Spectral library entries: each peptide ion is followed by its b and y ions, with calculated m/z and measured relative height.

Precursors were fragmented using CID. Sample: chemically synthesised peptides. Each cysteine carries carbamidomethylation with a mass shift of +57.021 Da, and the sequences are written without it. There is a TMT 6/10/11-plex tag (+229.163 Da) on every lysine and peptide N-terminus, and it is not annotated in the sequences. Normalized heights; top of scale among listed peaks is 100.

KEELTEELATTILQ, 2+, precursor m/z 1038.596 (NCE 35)
659.369 31 b7^2+
715.911 31 b8^2+
716.471 25 b2
751.429 100 b9^2+
801.953 54 b10^2+
845.513 6 b3
852.477 29 b11^2+
909.019 15 b12^2+
958.597 4 b4
965.561 56 b13^2+
1059.645 2 b5
1188.688 6 b6
1317.730 8 b7
1430.814 12 b8
1501.851 15 b9
1602.899 6 b10

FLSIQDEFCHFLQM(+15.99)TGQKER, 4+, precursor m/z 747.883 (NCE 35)
423.753 10 y5^2+
474.277 10 y6^2+
490.323 10 b2
540.622 40 y11^3+
577.355 30 b3
593.966 20 y12^3+
611.824 20 y8^2+
642.989 40 y13^3+
668.366 70 y9^2+
686.003 100 y14^3+
690.439 60 b4
724.345 20 y15^3+
753.866 20 b10^2+
804.726 10 y17^3+
810.430 50 y11^2+
818.497 30 b5
827.400 50 b11^2+
833.737 20 y18^3+
871.431 20 y19^3+
883.942 20 b12^2+
890.445 30 y12^2+
933.524 90 b6
938.805 30 b19^3+
963.979 40 y13^2+
1028.501 10 y14^2+
1062.567 50 b7
1086.014 20 y15^2+
1209.635 30 b8
1369.666 20 b9

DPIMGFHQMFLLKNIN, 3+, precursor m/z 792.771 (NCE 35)
345.197 16 b1
415.768 2 y5^2+
472.311 3 y6^2+
514.265 22 b7^2+
555.334 3 b3
578.295 75 b8^2+
643.815 52 b9^2+
675.394 3 y9^2+
686.374 8 b4
717.446 100 y4
743.396 19 b5
743.924 10 y10^2+
773.891 67 b11^2+
817.458 3 y11^2+
830.530 49 y5
845.969 3 y12^2+
890.464 27 b6
943.614 17 y6
1009.062 11 b13^2+
1016.557 14 y15^2+
1027.523 14 b7
1066.083 5 b14^2+
1090.682 17 y7
1221.723 13 y8
1349.781 5 y9

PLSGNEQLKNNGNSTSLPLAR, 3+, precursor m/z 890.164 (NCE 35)
327.223 2 b1
359.240 2 y3
422.748 2 y8^2+
440.307 26 b2
456.293 50 y4
508.280 1 y10^2+
527.339 19 b3
565.302 1 y11^2+
569.377 12 y5
584.361 6 b4
622.323 1 y12^2+
656.409 20 y6
698.403 16 b5
713.427 50 b9^2+
757.457 17 y7
770.448 52 b10^2+
800.952 40 y13^2+
827.446 65 b6
844.489 27 y8
855.981 22 b12^2+
857.494 58 y14^2+
913.002 45 b13^2+
921.523 30 y15^2+
955.505 27 b7
956.518 28 b14^2+
958.532 10 y9
986.045 11 y16^2+
1007.042 23 b15^2+
1015.553 31 y10
1043.066 15 y17^2+
1050.558 56 b16^2+
1068.589 19 b8
1071.577 51 y18^2+
1107.100 58 b17^2+
1115.093 44 y19^2+
1129.596 22 y11
1155.626 7 b18^2+
1171.635 23 y20^2+
1212.168 55 b19^2+
1243.639 41 y12
1247.687 100 b20^2+
1425.847 4 b9
1539.890 2 b10
1600.897 6 y13
1713.981 3 y14
1824.997 1 b13
1842.039 3 y15
1971.082 1 y16

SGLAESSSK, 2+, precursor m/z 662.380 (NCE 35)
317.202 21 b1
374.224 29 b2
376.276 30 y1
383.711 3 y5^2+
463.308 33 y2
475.771 5 y7^2+
487.308 56 b3
504.282 3 y8^2+
550.340 25 y3
558.345 60 b4
637.372 100 y4
687.387 74 b5
766.414 48 y5
774.419 21 b6
837.452 74 y6
861.452 11 b7
948.484 14 b8
950.536 21 y7
1007.557 45 y8

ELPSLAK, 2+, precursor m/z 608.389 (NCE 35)
359.213 55 b1
372.744 1 y5^2+
376.276 14 y1
429.287 1 y6^2+
447.313 14 y2
472.297 57 b2
560.397 6 y3
569.350 2 b3
647.429 7 y4
656.382 4 b4
744.482 100 y5
769.466 7 b5
840.503 8 b6
857.566 25 y6

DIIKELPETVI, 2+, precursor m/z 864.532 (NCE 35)
345.197 10 b1
458.281 7 b2
529.337 57 b5^2+
558.313 13 y5
571.365 17 b3
585.879 64 b6^2+
634.405 10 b7^2+
671.397 3 y6
698.926 80 b8^2+
749.450 73 b9^2+
798.984 100 b10^2+
800.440 2 y7
928.623 8 b4
1057.666 27 b5
1157.698 8 y8
1170.750 62 b6
1270.782 4 y9
1383.866 6 y10
1396.845 2 b8

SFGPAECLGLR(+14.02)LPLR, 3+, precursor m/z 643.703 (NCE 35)
288.203 1 y2
317.202 5 b1
334.732 1 y5^2+
385.256 11 y3
391.274 2 y6^2+
464.271 6 b2
476.327 4 y8^2+
498.340 17 y4
521.292 25 b3
556.342 58 y9^2+
620.863 6 y10^2+
689.382 15 b5
704.908 8 y12^2+
716.384 17 b11^2+
733.419 16 y13^2+
772.926 8 b12^2+
806.953 29 y14^2+
818.425 29 b6
821.453 31 b13^2+
877.995 100 b14^2+
978.455 7 b7
1091.539 3 b8
1148.561 4 b9
1261.645 2 b10

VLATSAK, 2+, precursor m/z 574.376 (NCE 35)
329.239 61 b1
376.276 47 y1
410.260 2 y6^2+
442.323 51 b2
447.313 23 y2
513.360 51 b3
534.345 32 y3
614.407 20 b4
635.393 53 y4
701.440 15 b5
706.430 58 y5
772.477 18 b6
819.514 100 y6

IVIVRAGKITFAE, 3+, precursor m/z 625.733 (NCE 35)
219.098 11 y2
343.254 37 b1
405.792 26 b5^2+
441.310 5 b6^2+
442.323 37 b2
555.407 58 b3
611.361 84 y9^2+
648.450 11 b8^2+
654.475 32 b4
660.896 16 y10^2+
717.438 47 y11^2+
755.516 11 b10^2+
766.972 100 y12^2+
829.050 16 b11^2+
864.569 21 b12^2+
937.556 5 y6
938.635 5 b7
994.577 11 y7
1065.614 21 y8

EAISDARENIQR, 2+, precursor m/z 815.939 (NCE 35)
303.178 2 y2
359.213 16 b1
416.262 1 y3
430.250 13 b2
443.746 10 y7^2+
486.769 1 b7^2+
501.260 2 y8^2+
530.305 14 y4
543.334 13 b3
544.776 2 y9^2+
551.291 2 b8^2+
601.318 4 y10^2+
608.312 2 b9^2+
630.366 7 b4
636.836 43 y11^2+
659.347 14 y5
664.854 5 b10^2+
728.883 18 b11^2+
745.393 100 b5
886.485 55 y7
972.531 5 b7
1001.512 2 y8
1088.544 3 y9
1101.574 9 b8
1215.617 1 b9
1272.666 3 y11
1328.701 2 b10
1456.759 15 b11

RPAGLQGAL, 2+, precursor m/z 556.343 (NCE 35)
203.139 3 y2
306.195 3 b4^2+
362.737 7 b5^2+
386.271 17 b1
388.219 3 y4
426.766 50 b6^2+
455.277 100 b7^2+
483.324 1 b2
490.796 90 b8^2+
501.303 3 y5
611.383 5 b4
724.467 13 b5
726.414 14 y8
852.525 12 b6
909.547 8 b7
980.584 5 b8

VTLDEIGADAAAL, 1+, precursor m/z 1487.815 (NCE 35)
430.286 2 b2
543.370 4 b3
658.397 59 b4
787.440 47 b5
900.524 39 b6
957.545 24 b7
1028.583 24 b8
1143.609 100 b9
1214.647 53 b10
1285.684 73 b11
1356.721 61 b12

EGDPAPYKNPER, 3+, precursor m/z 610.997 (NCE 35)
359.213 1 b1
401.214 1 y3
416.234 1 b2
531.261 80 b3
566.819 12 y7^2+
650.864 100 y9^2+
658.866 2 b8^2+
699.351 3 b5
715.888 2 b9^2+
736.888 2 y11^2+
828.935 9 b11^2+
1132.631 1 y7